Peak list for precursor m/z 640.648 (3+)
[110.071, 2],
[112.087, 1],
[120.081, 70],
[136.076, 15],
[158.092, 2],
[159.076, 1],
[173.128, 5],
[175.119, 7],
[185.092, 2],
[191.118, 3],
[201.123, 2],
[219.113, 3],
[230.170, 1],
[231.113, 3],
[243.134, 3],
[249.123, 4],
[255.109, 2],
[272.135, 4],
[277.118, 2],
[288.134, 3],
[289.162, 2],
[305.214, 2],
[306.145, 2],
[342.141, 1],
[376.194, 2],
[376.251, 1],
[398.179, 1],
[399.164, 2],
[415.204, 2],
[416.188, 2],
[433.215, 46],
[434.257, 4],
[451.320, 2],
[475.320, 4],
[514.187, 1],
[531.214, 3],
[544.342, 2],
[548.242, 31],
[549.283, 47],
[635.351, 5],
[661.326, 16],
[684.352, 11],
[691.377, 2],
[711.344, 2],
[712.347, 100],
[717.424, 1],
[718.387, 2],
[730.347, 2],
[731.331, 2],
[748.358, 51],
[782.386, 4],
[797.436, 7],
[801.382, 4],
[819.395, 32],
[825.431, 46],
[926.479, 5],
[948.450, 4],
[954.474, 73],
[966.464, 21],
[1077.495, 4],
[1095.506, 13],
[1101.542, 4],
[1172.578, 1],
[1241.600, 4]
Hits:
- [+304.2071]-EDYIEFASLDGSNR	99%
Mods: a TMTpro tag on the N-terminus | Formula: C77[13C]7H127N19[15N]2O30 | Calculated mass: 1918.9233 Da | Explained intensity: 94% | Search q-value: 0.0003 | From protein: Prolow-density lipoprotein receptor-related protein 1 (Lrp1, G3V928) | Residues: 3211-3224 | Organism: Rattus norvegicus | Stretches of unproven order: none
What each peak is:
- 712.347: b3
- 954.474: b5
- 120.081: imm F
- 748.358: y7
- 549.283: b2
- 825.431: b4
- 433.215: y4
- 819.395: y8
- 548.242: y5
- 966.464: y9
- 661.326: y6
- 136.076: imm Y
- 1095.506: y10
- 684.352: a3
- 797.436: a4
- 175.119: y1
- 173.128: int(SL-28)
- 926.479: a5
- 1077.495: y10-18
- 434.257: b1
- 801.382: y8-18
- 249.123: int(EF-28)
- 272.135: y2-17
- 1241.600: b8-18
- 1101.542: b6
- 948.450: y9-18
- 288.134: int(FAS-18)
- 191.118: int(FA-28)
- 531.214: y5-17
- 243.134: int(IE)
- 219.113: int(FA)
- 376.194: y3
- 731.331: y7-17
- 158.092: y1-17
- 416.188: y4-17
- 730.347: y7-18
- 415.204: y4-18
- 201.123: int(SL)
- 277.118: int(EF)
- 289.162: y2
- 306.145: int(FAS)
- 305.214: whole tag
- 159.076: int(AS)
- 112.087: imm R-17
- 1172.578: b7

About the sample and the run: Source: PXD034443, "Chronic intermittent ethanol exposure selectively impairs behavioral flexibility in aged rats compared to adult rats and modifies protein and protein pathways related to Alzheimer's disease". Material from Rattus norvegicus was analysed. Experimental condition: material: hippocampus; time: aged (70 weeks old at start); tmt mix: ethanol gavage and water gavage rats; fraction: 13. Enzyme used for proteolysis: trypsin. The mass spectrometer used for acquisition was Q Exactive HF.